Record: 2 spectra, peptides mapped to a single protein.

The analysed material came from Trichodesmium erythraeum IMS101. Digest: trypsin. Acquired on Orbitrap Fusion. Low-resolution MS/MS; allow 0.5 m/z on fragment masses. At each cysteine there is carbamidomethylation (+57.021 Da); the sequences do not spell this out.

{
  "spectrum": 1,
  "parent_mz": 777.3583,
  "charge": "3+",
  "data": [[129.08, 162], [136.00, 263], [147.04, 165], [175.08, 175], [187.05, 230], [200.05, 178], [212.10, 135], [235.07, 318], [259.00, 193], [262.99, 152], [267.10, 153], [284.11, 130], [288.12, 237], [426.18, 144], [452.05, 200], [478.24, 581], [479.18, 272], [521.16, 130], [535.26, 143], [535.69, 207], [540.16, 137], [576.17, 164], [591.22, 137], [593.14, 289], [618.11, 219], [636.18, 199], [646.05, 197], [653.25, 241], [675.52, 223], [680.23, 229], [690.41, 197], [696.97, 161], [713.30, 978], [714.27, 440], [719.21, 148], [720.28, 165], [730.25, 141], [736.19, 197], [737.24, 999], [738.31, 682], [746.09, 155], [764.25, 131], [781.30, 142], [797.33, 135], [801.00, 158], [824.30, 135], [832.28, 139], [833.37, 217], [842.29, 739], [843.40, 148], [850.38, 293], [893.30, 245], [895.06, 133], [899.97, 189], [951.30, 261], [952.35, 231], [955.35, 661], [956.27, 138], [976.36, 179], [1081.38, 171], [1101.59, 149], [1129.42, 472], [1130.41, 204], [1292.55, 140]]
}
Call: AQTGEPFEFDQETLGSDGVFR
Posterior probability: 99%
Not ruled out: -
Assigned peaks:
| m/z | ion |
|---|---|
| 175.08 | y1 |
| 478.24 | y4 |
| 593.14 | y5 |
| 680.23 | y6 |
| 737.24 | y7 |
| 850.38 | y8 |
| 951.30 | y9 |
| 200.05 | b2 |
| 690.41 | b12(2+) |
| 797.33 | b14(2+) |
| 955.35 | b18(2+) |
| 576.17 | y5-NH3 |
| 719.21 | y7-H2O |
| 720.28 | y7-NH3 |
| 833.37 | y8-NH3 |
| 653.25 | y12-H2O(2+) |
| 713.30 | b7-H2O |
| 842.29 | b8-H2O |
| 832.28 | a8 or y8-H2O |
| 714.27 | b7-H2O+i |
| 843.40 | b8-H2O+i |

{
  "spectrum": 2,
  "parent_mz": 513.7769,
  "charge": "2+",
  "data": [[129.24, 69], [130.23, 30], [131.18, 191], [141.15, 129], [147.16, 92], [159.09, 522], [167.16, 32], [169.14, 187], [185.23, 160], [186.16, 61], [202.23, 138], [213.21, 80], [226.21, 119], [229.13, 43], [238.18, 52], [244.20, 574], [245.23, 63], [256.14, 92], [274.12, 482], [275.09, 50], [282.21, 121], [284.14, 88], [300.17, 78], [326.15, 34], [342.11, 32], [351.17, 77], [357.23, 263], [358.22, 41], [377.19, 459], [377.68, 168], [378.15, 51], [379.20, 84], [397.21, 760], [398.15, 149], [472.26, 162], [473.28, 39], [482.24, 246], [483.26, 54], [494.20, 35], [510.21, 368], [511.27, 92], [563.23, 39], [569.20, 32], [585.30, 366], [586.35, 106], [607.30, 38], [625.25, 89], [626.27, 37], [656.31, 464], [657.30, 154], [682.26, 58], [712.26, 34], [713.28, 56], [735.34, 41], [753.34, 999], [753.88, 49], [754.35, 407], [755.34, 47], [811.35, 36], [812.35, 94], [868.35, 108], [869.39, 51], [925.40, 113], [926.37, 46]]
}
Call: TGDPALDLPK
Posterior probability: 99%
Not ruled out: -
Assigned peaks:
| m/z | ion |
|---|---|
| 147.16 | y1 |
| 244.20 | y2 |
| 357.23 | y3 |
| 472.26 | y4 |
| 585.30 | y5 |
| 656.31 | y6 |
| 753.34 | y7 |
| 377.19 | y7(2+) |
| 868.35 | y8 |
| 925.40 | y9 |
| 159.09 | b2 |
| 274.12 | b3 |
| 226.21 | y2-H2O |
| 735.34 | y7-H2O |
| 141.15 | b2-H2O |
| 256.14 | b3-H2O |
| 131.18 | a2 |
| 358.22 | y3+i |
| 473.28 | y4+i |
| 586.35 | y5+i |
| 657.30 | y6+i |
| 869.39 | y8+i |
| 926.37 | y9+i |

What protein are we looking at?
Photosystem II CP47 reaction center protein (psbB, Q10VU0).

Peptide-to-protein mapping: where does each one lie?
TGDPALDLPK (128-137), AQTGEPFEFDQETLGSDGVFR (424-444).

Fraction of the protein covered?
6%, that is 31 of 508 residues.